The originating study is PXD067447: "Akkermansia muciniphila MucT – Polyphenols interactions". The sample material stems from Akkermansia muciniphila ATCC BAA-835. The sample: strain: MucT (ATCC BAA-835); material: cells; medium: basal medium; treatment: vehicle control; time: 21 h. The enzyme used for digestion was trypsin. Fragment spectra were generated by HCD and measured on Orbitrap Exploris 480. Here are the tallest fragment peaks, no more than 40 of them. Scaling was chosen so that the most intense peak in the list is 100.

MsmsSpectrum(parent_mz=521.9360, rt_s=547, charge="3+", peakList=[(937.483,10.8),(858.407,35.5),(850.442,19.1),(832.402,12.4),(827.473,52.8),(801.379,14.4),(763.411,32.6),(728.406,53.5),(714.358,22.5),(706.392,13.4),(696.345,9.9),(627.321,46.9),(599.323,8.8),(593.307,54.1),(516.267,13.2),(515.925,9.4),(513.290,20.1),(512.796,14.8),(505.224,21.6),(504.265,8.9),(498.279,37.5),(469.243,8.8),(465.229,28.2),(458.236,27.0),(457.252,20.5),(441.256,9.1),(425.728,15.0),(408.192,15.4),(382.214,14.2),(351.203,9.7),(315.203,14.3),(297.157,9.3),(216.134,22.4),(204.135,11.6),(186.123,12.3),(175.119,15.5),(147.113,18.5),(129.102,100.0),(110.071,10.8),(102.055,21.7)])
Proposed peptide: RLGNGESSGLGKTCGK
Estimated probability: 0.99
Formula: C62H110N22O23S
Mass error: +1.7 ppm
Intensity explained: 61%
Precursor neutral mass: 1562.786 Da
Order not shown by the fragments: R1-N4, G11-K12, T13-C14
What each peak is:
y1	147.11
y2	204.14
y4	408.19
y6	593.31
y6 2+	297.16
y7	706.39
y8	763.41
y8 2+	382.21
y9	850.44
y9 2+	425.73
y10	937.48
y10 2+	469.24
b4	441.26
b5	498.28
b6	627.32
b7	714.36
b8	801.38
b9	858.41
y1-H2O	129.10
y2-H2O	186.12
b7-H2O	696.35
a6	599.32
p-H2O 3+	515.93
immonium E	102.06